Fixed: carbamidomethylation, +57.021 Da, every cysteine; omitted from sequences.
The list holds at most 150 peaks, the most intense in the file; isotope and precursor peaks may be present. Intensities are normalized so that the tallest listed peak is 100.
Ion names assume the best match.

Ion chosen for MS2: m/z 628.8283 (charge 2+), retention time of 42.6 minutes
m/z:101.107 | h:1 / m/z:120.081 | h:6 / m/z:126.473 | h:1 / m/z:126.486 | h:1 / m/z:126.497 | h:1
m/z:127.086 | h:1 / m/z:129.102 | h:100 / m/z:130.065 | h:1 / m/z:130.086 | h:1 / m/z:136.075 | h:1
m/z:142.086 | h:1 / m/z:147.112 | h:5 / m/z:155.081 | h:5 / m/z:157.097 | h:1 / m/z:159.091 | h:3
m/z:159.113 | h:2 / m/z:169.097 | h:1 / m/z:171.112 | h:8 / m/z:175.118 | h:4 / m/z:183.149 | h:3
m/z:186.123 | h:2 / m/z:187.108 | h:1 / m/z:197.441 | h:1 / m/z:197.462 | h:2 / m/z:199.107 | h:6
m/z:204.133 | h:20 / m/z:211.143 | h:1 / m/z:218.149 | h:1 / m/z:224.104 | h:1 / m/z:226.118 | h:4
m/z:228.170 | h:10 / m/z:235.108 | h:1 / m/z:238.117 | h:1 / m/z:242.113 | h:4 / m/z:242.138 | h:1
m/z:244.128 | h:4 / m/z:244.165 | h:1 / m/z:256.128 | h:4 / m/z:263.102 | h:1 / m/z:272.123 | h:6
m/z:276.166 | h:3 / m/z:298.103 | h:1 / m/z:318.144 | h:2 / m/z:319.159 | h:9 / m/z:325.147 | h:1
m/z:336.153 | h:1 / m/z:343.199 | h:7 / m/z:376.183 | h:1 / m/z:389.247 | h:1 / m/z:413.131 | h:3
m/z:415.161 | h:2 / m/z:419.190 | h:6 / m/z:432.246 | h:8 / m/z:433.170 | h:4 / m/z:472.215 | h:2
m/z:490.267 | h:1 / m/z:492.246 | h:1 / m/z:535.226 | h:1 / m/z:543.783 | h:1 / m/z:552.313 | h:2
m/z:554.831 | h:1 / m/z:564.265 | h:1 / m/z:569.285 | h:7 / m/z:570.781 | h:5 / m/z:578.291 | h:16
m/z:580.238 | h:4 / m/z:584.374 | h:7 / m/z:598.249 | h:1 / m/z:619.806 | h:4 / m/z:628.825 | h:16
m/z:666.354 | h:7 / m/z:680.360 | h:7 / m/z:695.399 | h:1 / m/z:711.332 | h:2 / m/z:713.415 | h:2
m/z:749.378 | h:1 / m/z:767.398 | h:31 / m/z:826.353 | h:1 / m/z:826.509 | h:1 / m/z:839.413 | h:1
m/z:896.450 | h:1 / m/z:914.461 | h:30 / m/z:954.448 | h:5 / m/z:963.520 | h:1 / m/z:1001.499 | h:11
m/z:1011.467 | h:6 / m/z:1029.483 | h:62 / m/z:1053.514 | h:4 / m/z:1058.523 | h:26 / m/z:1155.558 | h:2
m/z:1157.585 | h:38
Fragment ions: 147.11: y1 +K, 204.13: y2 +G, 319.16: y3 +D, 432.25: y4 +L, 680.36: y6 +TF, 767.40: y7 +S, 914.46: y8 +F, 1029.48: y9 +D, 1157.59: y10 +K, 228.17: b2 +VK, 343.20: b3 +D, 490.27: b4 +F, 1053.51: b9, 129.10: y1-H2O, 130.09: y1-NH3, 186.12: y2-H2O, 187.11: y2-NH3, 749.38: y7-H2O, 896.45: y8-H2O, 1011.47: y9-H2O, 570.78: y10-NH3++, 211.14: b2-NH3, 628.83: p++, 235.11: int. FS, 244.13: int. KD, 263.10: int. DF, 318.14: int. FST-H2O, 336.15: int. FST, 376.18: int. FLD, 101.11: imm K, 120.08: imm F
Suggested sequence: VKDFSTFLDGK - very high
Mods: none
Molecular formula: C58H89N13O18
Calculated mass: 1255.6449 Da
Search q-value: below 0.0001
Measured neutral mass: 1255.642 Da

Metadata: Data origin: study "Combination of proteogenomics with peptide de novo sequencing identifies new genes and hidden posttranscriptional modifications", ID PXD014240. The sample was prepared from Sordaria macrospora. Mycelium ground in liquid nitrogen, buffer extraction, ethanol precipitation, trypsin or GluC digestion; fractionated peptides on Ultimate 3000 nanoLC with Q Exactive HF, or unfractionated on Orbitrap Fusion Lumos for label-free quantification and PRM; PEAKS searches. Sample details: strain: R19027 (wild type); genotype: wild type; genome: PRJNA391581; material: mycelium; time: 7 days; medium: BMM liquid medium; method: trypsin digestion, pH 8. Digestion of the proteins employed trypsin.